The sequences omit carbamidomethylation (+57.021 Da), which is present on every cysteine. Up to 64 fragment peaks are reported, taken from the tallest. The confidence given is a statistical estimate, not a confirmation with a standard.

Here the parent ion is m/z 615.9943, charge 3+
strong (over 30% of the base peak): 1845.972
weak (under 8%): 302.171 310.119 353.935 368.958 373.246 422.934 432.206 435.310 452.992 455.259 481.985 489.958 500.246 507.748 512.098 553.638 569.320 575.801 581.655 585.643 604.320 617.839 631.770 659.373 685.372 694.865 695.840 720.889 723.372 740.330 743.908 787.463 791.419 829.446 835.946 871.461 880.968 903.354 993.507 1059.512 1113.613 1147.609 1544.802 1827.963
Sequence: STLVGHDTFTKVKPSAAS, fairly high, 90%
Error: -1.2 ppm; Bond coverage: 7 of 17; Cleavage: one end was not made by the enzyme; Residues whose order the peaks leave open: S1-T2, H6-T10, V12-K13, P14-S18
Fragment ions:
432.206 y5
659.373 y7 +VK
787.463 y8 +K
694.865 y13++
723.372 y14++ +G
1544.802 y15 +V
829.446 y16++ +L
302.171 b3 +STL
1059.512 b10
871.461 y17-NH3++
791.419 b15-NH3++
1845.972 p

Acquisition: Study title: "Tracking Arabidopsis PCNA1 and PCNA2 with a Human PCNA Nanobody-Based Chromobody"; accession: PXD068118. Taxon: Arabidopsis thaliana. Sample conditions: material: flower buds; treatment: pull-down with RFP-Trap; extract: formaldehyde cross-linked RFP-Trap immunoprecipitate. Proteins were digested with trypsin. Measurements were performed with timsTOF Pro 2 as the instrument.